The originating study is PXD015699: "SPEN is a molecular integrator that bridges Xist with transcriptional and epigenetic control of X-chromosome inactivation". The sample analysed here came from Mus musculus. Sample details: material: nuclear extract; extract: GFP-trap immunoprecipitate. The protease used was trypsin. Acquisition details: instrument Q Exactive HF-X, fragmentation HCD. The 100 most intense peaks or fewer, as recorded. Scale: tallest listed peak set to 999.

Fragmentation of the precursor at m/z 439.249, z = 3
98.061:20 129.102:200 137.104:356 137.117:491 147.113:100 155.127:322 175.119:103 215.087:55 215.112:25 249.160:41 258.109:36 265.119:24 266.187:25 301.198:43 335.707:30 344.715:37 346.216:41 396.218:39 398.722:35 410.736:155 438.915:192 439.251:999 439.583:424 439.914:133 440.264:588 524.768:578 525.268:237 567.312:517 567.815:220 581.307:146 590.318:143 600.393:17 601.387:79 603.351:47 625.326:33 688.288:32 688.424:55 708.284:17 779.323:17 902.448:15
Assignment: VR(+10)TEER(+10)EQIK(+8)
Certainty: 99%
Mods: a heavy SILAC label on R2, a heavy SILAC label on R6 and a heavy SILAC label on K10 | Calculated monoisotopic mass: 1314.7250 Da | Explained intensity: 55% | Neutral mass: 1314.725 Da | Order not fixed by the main ion series: V1-R2, T3-E4, E7-Q8
Matched peaks: 155.127 y1 | 346.216 y5++ | 410.736 y6++ | 266.187 b2 | 625.326 b5 | 396.218 b6++ | 524.768 b8++ | 581.307 b9++ | 137.117 y1-H2O | 249.160 b2-NH3 | 902.448 b7-H2O | 439.251 p+++ | 439.583 p+++ isotope | 439.914 p+++ 2nd isotope | 525.268 b8++ isotope